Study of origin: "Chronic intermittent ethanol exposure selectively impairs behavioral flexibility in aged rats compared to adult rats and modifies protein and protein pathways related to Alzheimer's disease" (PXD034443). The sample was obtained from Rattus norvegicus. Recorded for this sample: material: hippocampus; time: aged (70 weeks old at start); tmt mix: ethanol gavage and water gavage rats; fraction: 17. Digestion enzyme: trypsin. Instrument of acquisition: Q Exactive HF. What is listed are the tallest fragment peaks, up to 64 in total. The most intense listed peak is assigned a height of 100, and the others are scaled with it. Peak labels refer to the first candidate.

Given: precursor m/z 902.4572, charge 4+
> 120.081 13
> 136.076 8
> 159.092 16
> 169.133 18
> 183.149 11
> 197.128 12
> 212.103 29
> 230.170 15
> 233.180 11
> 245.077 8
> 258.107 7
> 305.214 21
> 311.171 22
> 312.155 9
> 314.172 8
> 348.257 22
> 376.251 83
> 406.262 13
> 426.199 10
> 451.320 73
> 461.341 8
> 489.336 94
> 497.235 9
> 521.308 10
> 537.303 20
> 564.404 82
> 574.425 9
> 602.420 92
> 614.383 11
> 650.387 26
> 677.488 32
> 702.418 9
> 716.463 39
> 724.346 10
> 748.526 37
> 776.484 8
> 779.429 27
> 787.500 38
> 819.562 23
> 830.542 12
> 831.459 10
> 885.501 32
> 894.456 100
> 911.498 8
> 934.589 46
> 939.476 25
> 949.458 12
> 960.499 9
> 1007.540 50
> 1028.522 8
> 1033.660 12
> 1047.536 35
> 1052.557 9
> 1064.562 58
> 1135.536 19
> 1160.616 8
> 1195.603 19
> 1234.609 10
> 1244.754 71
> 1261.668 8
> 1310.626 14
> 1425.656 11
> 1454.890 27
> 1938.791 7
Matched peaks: 894.46: b(5); 564.40: y(2); 451.32: y(1); 1244.75: y(9); 1064.56: b(7); 1007.54: b(6); 934.59: y(6); 748.53: y(4); 677.49: y(3); 212.10: internal PN; 779.43: b(4); 1454.89: y(11); 650.39: b(3); 819.56: y(5); 311.17: internal PNV; 305.21: whole tag; 537.30: b(2); 1195.60: b(8); 169.13: internal PV-CO; 1310.63: b(9); 406.26: b(1); 197.13: internal PV; 1033.66: y(7); 1425.66: b(10); 521.31: internal PLPNV; 426.20: internal PNVN[+0.9840]; 312.16: internal DPV; 497.24: internal PNVN[+0.9840]A; 245.08: internal ED; 1938.79: b(15)-H2O; 258.11: internal N[+0.9840]AA
Call: [+304.2071]-TMLEDLGMDDEGDDDPVPLPNVN[+0.9840]AAILK[+304.2071] 0.99
Elemental formula: C143[13C]14H254N32[15N]4O55S2; Theoretical neutral mass: 3605.7978 Da; Precursor mass error: +0.5 ppm; Precursor neutral mass: 3605.800 Da; Residues the ladder does not order: E11-V17, P18-L19, P20-N21